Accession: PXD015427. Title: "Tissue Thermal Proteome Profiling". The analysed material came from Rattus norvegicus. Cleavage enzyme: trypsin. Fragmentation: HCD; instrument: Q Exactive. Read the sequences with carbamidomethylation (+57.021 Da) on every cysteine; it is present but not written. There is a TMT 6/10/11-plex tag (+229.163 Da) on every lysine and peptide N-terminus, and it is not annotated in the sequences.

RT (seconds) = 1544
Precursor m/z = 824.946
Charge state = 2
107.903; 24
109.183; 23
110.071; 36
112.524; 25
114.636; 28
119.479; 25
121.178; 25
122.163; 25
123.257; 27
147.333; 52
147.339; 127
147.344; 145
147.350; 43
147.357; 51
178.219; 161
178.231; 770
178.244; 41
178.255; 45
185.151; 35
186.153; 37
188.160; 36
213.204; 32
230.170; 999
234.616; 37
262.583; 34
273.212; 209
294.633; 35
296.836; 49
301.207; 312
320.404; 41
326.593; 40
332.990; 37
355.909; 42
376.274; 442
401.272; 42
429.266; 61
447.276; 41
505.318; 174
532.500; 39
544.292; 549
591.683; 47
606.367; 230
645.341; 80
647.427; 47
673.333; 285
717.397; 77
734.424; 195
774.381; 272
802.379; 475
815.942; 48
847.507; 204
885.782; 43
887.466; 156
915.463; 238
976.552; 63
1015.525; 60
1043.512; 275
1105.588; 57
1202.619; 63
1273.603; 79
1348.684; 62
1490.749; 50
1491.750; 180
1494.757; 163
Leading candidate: AQDEELQTEK
Confidence in the match: very strong
Formula: C64[13C]8H119N15[15N]2O26
Monoisotopic mass: 1647.8721 Da
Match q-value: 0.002
Neutral mass: 1647.877 Da
Annotated peaks:
230.17,cleaved tag
273.21,a1+
301.21,b1+
376.27,y1+
401.27,a2+
429.27,b2+
505.32,y2+
544.29,b3+
606.37,y3+
645.34,a4+
673.33,b4+
717.40,y4-NH3+
734.42,y4+
774.38,a5+
802.38,b5+
815.94,parent-H2O++
847.51,y5+
887.47,a6+
915.46,b6+
976.55,y6+
1015.53,a7+
1043.51,b7+
1105.59,y7+
1202.62,y8-H2O+
1273.60,b9+
1348.68,y9+